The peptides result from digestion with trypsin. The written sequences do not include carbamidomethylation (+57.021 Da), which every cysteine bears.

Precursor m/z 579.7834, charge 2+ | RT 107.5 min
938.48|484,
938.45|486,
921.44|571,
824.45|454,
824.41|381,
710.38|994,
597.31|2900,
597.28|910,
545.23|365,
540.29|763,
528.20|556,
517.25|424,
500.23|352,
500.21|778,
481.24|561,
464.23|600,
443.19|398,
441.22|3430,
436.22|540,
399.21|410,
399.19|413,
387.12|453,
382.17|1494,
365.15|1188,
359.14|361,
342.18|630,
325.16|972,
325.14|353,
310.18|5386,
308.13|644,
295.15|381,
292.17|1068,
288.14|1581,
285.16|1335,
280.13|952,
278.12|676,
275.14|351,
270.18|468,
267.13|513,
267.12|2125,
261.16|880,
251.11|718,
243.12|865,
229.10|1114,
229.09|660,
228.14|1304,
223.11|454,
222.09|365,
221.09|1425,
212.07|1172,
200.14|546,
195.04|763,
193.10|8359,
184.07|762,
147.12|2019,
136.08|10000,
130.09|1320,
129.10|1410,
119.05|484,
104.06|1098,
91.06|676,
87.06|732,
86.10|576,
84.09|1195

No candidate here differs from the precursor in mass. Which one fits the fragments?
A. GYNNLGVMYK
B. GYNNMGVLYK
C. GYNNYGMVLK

A

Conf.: confident
Peak assignments: imm M (104.06), y1-H2O (129.10), y1-NH3 (130.09), imm Y (136.08), y1 (147.12), a2 (193.10), b2 (221.09), internal NL (228.14), internal YN (278.12), internal NLG (285.16), internal GVM (288.14), y2-H2O (292.17), y2 (310.18), y3 (441.22), y4 (540.29), b5-NH3 (545.23), y5 (597.31), y6 (710.38), y7 (824.45), y8-NH3 (921.44), y8 (938.48)